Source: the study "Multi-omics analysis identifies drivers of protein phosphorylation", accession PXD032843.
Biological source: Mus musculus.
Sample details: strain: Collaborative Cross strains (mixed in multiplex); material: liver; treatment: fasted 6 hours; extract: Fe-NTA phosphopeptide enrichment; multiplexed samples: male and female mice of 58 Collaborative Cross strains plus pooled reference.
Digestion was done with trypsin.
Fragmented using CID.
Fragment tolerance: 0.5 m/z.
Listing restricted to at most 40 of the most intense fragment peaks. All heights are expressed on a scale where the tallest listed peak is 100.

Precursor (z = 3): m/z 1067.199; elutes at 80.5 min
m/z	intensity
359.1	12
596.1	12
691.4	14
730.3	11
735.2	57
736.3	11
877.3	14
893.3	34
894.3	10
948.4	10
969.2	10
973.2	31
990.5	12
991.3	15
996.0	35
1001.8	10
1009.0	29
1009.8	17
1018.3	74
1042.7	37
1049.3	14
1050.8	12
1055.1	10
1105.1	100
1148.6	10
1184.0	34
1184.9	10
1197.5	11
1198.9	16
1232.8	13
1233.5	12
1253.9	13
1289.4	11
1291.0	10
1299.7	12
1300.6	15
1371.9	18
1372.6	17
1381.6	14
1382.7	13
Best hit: (+229.16)-EPS(+79.97)APSIPPPAYQSSPAAGHAAAPPTPAPR
Match confidence: favoured, 70%
Not ruled out: (+229.16)-EPSAPS(+79.97)IPPPAYQSSPAAGHAAAPPTPAPR (outside chance, 20%)
The site of the modification is ambiguous.
Source protein: Programmed cell death 6-interacting protein (Pdcd6ip, Q9WU78) | Location: 716-745
Ion assignments (first sequence):
y7: 735.2
y9: 877.3
y10: 948.4
y15: 1381.6
y15^2: 691.4
y23^2: 1105.1
y26^2: 1253.9
y27^2: 1289.4
b1: 359.1
b7: 991.3
b22^2: 1197.5
b23^2: 1233.5
b4-H3PO4: 596.1
b7-H3PO4: 893.3
b19-H3PO4^2: 1009.0
b22-H3PO4^2: 1148.6
b23-H3PO4^2: 1184.0
y7 M+1: 736.3
b7-H3PO4 M+1: 894.3
y15 M+1: 1382.7